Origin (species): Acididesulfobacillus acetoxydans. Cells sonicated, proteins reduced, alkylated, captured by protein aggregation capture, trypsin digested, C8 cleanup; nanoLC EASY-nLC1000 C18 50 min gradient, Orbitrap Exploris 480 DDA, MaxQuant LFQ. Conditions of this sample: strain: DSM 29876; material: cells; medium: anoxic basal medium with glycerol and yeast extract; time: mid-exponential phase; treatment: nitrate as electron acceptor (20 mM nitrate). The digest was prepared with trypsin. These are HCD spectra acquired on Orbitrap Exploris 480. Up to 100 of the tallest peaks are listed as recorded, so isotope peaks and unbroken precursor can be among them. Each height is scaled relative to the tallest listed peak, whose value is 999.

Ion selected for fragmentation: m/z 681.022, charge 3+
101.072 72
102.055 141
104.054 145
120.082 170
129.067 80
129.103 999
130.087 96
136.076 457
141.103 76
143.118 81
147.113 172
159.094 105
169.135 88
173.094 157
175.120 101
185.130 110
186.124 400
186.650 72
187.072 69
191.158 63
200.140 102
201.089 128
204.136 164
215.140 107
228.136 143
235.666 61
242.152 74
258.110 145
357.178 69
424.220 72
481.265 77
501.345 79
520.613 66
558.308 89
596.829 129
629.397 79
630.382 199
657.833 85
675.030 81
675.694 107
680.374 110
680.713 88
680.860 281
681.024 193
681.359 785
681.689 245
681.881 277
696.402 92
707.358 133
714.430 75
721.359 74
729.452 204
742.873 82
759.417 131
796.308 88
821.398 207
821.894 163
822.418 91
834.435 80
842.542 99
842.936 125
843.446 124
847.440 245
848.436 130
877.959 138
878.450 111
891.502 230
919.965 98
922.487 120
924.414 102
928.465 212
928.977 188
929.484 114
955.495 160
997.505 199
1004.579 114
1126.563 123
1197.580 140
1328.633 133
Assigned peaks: 102.055 Imm-E, 104.054 Imm-M, 129.103 y1-H2O, 130.087 y1-NH3, 136.076 Imm-Y, 147.113 y1, 186.124 b2, 204.136 y2, 696.402 b7-NH3, 721.359 y12++, 821.398 y14++, 821.894 y14++ M+1, 834.435 y7, 919.965 y16-NH3++, 928.465 y16++, 997.505 y8, 1126.563 y9, 1197.580 y10, 1328.633 y11
What it could be: {"GKTLAELMAEYKEELMGK": 0.99}
Modified residues: none
Formula: C89H149N21O29S2
Intensity explained: 34%
Cleavages seen: 10 of 17
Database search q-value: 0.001
Source protein: Phosphohexomutase (DEACI_0763, A0A8S0VVT8)
Location: 56-73
Organism: Acididesulfobacillus acetoxydans